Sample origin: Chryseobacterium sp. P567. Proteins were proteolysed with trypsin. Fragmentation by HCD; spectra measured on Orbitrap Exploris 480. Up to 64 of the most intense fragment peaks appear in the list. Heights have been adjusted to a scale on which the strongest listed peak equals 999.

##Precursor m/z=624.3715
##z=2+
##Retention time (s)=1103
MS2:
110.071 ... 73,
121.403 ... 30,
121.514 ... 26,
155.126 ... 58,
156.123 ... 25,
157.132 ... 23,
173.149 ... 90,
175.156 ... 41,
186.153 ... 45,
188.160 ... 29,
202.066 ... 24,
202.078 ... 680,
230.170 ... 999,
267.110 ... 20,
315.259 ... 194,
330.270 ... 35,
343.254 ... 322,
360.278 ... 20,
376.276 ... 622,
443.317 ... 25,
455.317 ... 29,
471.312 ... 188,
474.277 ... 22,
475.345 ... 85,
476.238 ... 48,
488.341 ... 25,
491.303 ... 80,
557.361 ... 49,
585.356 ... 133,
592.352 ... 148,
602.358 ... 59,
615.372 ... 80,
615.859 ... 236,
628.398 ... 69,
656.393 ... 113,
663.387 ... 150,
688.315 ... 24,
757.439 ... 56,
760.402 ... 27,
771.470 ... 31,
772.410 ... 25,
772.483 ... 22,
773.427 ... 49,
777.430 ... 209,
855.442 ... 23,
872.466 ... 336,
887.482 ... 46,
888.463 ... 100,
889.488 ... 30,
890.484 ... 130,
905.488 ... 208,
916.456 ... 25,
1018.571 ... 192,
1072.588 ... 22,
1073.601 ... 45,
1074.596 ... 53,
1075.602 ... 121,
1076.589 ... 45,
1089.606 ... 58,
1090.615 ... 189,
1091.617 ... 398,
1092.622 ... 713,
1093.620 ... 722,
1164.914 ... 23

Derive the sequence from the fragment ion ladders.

The precursor ion (m/z 624.3715, charge 2+) has a neutral mass of 1246.728 Da.

y series from the C-terminal end, starting value H2O + H+ (19.018):
y1 376.276: +357.258 = K(+229.16)
y2 491.303: +115.027 = D
y3 592.352: +101.049 = T
y4 663.387: +71.035 = A
y5 777.430: +114.043 = N
y6 905.488: +128.058 = Q
From the final y ion to the whole peptide (MH+): 342.25 = L/I with the terminal +229.16

The b ions, taken from the N-terminus, build up from a proton (1.007):
b1 343.254: +342.247 = L/I with the terminal +229.16
b2 471.312: +128.058 = Q
b3 585.356: +114.044 = N
b4 656.393: +71.037 = A
b5 757.439: +101.046 = T
b6 872.466: +115.027 = D
The last b ion falls 357.26 short of MH+ minus water, which corresponds to K(+229.16)

The matching peptide is (tmt)-LQNATDK(tmt); 1246.729 Da is its calculated mass. The mass differences alone cannot distinguish L from I.

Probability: 99%
What each peak is: {"230.17": "whole tag", "315.26": "a1", "343.25": "b1", "376.28": "y1", "443.32": "a2", "471.31": "b2", "474.28": "y2-NH3", "491.30": "y2", "557.36": "a3", "585.36": "b3", "592.35": "y3", "615.37": "parent-H2O^2+", "615.86": "parent-NH3^2+", "628.40": "a4", "656.39": "b4", "663.39": "y4", "757.44": "b5", "760.40": "y5-NH3", "777.43": "y5", "855.44": "b6-NH3", "872.47": "b6", "887.48": "y6-H2O", "888.46": "y6-NH3", "905.49": "y6"}